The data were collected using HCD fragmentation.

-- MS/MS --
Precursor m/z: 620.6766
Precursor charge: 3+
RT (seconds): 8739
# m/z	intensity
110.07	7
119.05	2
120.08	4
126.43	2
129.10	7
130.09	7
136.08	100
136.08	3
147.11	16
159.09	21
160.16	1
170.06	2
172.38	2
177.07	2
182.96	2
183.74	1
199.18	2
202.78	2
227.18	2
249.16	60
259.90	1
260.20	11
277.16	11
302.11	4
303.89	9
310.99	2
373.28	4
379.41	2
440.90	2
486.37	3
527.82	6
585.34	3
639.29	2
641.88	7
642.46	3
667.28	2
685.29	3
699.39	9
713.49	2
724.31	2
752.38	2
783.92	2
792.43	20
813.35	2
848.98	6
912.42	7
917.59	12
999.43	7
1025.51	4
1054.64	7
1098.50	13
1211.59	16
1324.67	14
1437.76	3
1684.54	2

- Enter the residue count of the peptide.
  16 residues long.

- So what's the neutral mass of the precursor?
  From (m/z − 1.00728) × 3 we get 1859.008 Da.

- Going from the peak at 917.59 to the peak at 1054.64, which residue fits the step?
  The observed gap, 137.05, agrees with the residue mass of histidine (H), 137.06.

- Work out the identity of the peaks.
  110.07 = H immonium, 120.08 = F immonium, 129.10 = y(1)-18, 130.09 = y(1)-17, 136.08 = Y immonium, 147.11 = y(1), 159.09 = W immonium, 199.18 = int(IL-28), 227.18 = int(IL), 249.16 = a(2), 260.20 = y(2), 277.16 = b(2), 302.11 = int(WD), 373.28 = y(3), 486.37 = y(4), 527.82 = y(10)^2, 585.34 = y(11)^2, 641.88 = y(12)^2, 642.46 = y(6), 699.39 = y(13)^2, 713.49 = y(7), 783.92 = y(14)-17^2, 792.43 = y(14)^2, 848.98 = y(15)^2, 917.59 = y(9), 1054.64 = y(10)

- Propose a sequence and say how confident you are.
  YLWDLDHGFAGVILIK (confidence 99%)